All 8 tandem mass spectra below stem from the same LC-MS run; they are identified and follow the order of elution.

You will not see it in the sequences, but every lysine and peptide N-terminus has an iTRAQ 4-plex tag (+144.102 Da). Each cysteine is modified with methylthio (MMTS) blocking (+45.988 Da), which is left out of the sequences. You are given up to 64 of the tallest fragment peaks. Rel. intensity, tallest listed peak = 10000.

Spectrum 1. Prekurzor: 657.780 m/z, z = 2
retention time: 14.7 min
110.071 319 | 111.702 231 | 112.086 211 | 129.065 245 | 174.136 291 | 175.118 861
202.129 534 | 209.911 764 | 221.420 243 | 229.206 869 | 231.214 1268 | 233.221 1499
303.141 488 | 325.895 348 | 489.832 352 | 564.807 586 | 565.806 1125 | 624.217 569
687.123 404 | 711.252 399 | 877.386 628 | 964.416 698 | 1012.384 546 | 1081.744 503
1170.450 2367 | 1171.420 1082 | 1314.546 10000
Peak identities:
ion	m/z
y1 +R	175.118
y8	877.386
y9 +S	964.416
b1 +G	202.129
b5	624.217
b6 +S	711.252
b9 +TAE	1012.384
a1	174.136
precursor	1314.546
imm R-NH3	112.086
Suggested sequence: GCSGESTAEQR
Chance of being right: 0.99

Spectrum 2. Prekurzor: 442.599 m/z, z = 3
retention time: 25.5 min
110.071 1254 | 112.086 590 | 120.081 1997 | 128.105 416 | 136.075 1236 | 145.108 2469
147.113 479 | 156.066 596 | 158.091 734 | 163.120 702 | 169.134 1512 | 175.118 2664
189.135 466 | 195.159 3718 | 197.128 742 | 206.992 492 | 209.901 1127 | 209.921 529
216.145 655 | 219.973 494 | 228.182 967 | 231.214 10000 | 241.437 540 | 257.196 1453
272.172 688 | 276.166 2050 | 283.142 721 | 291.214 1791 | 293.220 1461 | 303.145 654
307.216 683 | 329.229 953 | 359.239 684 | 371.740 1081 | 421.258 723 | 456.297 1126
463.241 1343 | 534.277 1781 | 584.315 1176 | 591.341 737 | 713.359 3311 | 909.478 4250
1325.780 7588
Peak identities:
ion	m/z
y1 +R	175.118
y3 +FV	421.258
y4 +Y	584.315
y5 +E	713.359
y7 +PV	909.478
b3++ +KPV	307.216
b4++ +E	371.740
y1-NH3	158.091
precursor	1325.780
imm R-NH3	112.086
imm F	120.081
imm Y	136.075
cleaved tag	145.108
Suggested sequence: KPVEYFVR
Chance of being right: 0.99

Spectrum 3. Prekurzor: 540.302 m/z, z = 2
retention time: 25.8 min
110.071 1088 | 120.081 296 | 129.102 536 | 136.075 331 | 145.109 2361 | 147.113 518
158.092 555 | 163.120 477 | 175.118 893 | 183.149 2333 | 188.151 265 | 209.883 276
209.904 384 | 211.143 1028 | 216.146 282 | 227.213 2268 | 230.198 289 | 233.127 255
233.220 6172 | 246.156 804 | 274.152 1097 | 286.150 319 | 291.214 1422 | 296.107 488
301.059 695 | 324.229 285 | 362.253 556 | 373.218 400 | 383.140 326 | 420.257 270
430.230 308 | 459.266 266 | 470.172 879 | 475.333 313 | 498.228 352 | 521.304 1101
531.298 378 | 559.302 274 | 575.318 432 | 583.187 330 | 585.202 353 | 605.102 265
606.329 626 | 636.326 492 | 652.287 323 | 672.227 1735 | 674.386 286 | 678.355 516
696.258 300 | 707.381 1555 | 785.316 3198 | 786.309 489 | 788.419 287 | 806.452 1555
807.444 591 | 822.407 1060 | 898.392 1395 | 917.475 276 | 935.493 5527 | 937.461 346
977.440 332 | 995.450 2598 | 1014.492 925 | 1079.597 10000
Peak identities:
ion	m/z
y1 +R	175.118
y2 +A	246.156
y5 +GVG	459.266
y6 +F	606.329
y7 +T	707.381
y8 +V	806.452
b1 +E	274.152
b2 +V	373.218
b5 +TFG	678.355
y1-NH3	158.092
y3-NH3	286.150
precursor-H2O++	531.298
precursor	1079.597
imm F	120.081
cleaved tag	145.109
Suggested sequence: EVTFGVGAR
Chance of being right: 0.90

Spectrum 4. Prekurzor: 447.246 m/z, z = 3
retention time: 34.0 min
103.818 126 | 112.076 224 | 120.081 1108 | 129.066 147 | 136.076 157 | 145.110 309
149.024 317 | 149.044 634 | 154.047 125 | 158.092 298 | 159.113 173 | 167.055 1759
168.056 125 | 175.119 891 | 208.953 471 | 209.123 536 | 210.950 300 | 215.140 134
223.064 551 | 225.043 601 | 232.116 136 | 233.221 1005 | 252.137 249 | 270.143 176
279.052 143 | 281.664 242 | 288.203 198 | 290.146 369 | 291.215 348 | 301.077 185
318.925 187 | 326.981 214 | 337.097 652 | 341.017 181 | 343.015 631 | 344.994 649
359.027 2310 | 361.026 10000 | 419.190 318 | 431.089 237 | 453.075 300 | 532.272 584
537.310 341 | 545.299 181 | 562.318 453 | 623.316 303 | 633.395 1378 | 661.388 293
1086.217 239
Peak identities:
ion	m/z
y1 +R	175.119
y2 +D	290.146
y3 +E	419.190
y4 +L	532.272
b3 +RFN	562.318
b3++	281.664
b4 +V	661.388
y1-NH3	158.092
b3-NH3	545.299
a4	633.395
imm F	120.081
cleaved tag	145.110
Suggested sequence: RFNVFLEDR
Chance of being right: 0.99

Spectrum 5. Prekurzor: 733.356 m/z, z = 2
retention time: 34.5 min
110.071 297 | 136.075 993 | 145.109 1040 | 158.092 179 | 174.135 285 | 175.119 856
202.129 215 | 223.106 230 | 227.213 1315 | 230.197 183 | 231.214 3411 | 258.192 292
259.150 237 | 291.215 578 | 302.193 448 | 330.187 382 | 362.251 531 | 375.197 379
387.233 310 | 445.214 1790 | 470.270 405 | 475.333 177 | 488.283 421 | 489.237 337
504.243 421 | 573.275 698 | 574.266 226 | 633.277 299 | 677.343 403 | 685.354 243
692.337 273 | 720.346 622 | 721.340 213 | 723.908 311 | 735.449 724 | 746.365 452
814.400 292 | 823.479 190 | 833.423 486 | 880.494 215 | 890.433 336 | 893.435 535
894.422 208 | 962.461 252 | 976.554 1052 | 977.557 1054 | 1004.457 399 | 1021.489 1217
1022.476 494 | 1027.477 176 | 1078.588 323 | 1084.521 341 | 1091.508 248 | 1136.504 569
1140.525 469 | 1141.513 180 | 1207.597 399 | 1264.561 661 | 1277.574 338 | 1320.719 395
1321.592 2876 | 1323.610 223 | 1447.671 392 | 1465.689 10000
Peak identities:
ion	m/z
y1 +R	175.119
y3 +AE	375.197
y4 +E	504.243
y5 +E	633.277
y6 +I	746.365
y7 +F	893.435
y8 +Q	1021.489
y9 +D	1136.504
y11 +GA	1264.561
b1 +G	202.129
b2 +G	259.150
b3 +A	330.187
b4 +D	445.214
b5 +Q	573.275
b6 +F	720.346
b7 +I	833.423
b8 +E	962.461
b9 +E	1091.508
y1-NH3	158.092
y8-NH3	1004.457
a1	174.135
a3	302.193
precursor	1465.689
cleaved tag	145.109
Suggested sequence: GGADQFIEEAER
Chance of being right: 0.99
Probable second peptide in the scan: IETPGSPYLAK, charge 2, m/z 732.42; its peaks: y1 291.215, y2 362.251, b2 387.233, y3 475.333, b3 488.283, y5 735.449, y8 976.554

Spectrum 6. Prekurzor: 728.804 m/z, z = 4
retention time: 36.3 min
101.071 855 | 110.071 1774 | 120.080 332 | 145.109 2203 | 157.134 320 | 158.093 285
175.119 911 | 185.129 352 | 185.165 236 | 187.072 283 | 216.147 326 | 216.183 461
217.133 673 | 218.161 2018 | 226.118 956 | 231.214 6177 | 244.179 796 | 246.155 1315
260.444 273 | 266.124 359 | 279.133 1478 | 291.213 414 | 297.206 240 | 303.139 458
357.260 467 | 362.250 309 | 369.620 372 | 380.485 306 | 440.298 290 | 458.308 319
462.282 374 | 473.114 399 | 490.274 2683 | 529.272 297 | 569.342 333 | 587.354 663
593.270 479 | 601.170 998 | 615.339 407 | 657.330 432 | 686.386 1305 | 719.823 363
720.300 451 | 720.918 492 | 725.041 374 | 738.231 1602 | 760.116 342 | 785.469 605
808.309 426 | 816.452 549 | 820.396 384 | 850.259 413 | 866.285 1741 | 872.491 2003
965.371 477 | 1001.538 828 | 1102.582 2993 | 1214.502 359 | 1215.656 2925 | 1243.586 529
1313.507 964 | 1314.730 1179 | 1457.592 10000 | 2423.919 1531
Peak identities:
ion	m/z
y1 +R	175.119
y3 +CC	473.114
y4 +Q	601.170
y5 +H	738.231
y5++	369.620
y6 +Q	866.285
y7 +V	965.371
y20+++	808.309
b1 +T	246.155
b3 +PF	490.274
b6 +PQT	816.452
y1-NH3	158.093
a1	218.161
a3	462.282
imm Q	101.071
imm H	110.071
imm F	120.080
cleaved tag	145.109
Suggested sequence: TPFPQTQGEQHSSCQTVQHQCCR
Chance of being right: 0.90

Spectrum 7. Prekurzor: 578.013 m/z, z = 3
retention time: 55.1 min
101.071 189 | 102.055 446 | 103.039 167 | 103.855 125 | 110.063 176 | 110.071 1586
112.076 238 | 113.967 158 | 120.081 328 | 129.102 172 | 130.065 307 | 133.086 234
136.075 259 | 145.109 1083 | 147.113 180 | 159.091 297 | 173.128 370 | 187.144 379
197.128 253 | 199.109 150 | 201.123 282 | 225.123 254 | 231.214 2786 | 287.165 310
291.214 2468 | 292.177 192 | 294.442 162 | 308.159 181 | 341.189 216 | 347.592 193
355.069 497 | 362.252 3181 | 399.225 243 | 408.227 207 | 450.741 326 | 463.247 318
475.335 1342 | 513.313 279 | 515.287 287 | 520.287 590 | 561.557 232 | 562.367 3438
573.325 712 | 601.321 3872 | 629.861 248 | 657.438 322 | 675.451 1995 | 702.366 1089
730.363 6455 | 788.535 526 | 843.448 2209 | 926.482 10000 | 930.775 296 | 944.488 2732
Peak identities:
ion	m/z
y1 +K	291.214
y2 +A	362.252
y3 +L	475.335
y4 +S	562.367
y5 +L	675.451
y6 +L	788.535
b1 +F	292.177
b4 +TAH	601.321
b5 +E	730.363
b6 +L	843.448
b7 +T	944.488
y5-H2O	657.438
b7-H2O	926.482
b8-H2O++	520.287
a4	573.325
a5	702.366
int(LS-CO)	173.128
int(LS)	201.123
imm E	102.055
imm H	110.071
imm F	120.081
cleaved tag	145.109
Suggested sequence: FTAHELTLLSLAK
Chance of being right: 0.99

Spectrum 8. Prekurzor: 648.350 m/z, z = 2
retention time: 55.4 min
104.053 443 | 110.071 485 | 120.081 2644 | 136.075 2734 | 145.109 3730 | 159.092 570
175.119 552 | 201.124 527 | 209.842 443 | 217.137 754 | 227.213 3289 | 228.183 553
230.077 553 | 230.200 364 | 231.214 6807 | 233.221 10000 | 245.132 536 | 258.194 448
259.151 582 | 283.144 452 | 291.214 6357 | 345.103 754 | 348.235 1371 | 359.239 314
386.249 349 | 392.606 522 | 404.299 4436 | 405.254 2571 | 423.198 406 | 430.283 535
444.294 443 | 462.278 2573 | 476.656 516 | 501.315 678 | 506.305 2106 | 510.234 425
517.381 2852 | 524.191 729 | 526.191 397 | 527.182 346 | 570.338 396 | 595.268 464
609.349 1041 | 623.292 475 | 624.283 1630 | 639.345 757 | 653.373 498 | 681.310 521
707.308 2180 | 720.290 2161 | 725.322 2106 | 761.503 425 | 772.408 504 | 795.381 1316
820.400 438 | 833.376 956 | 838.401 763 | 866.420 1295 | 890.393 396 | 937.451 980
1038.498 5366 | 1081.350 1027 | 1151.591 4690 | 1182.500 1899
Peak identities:
ion	m/z
y1 +R	175.119
y5	595.268
y7 +SI	795.381
y8 +A	866.420
y9 +A	937.451
y10 +T	1038.498
b1 +L	258.194
b2 +T	359.239
b3 +A	430.283
b4 +A	501.315
b5-H2O	570.338
a1	230.200
precursor-H2O++	639.345
cleaved tag	145.109
Suggested sequence: LTAASITAVCR
Chance of being right: 0.90

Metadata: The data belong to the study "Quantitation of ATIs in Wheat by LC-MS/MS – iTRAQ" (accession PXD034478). Species in the dataset: Triticum aestivum and Triticum turgidum subsp. durum. Experimental condition: material: wholemeal flour (grain); extract: total extractable protein (50% 1-propanol, Tris-HCl, DTT), tryptic peptides; itraq mix: control cultivar (114, 116) and ATI-silenced line (115, 117). The protein sample was treated with trypsin for digestion. Instrument: Q Exactive HF.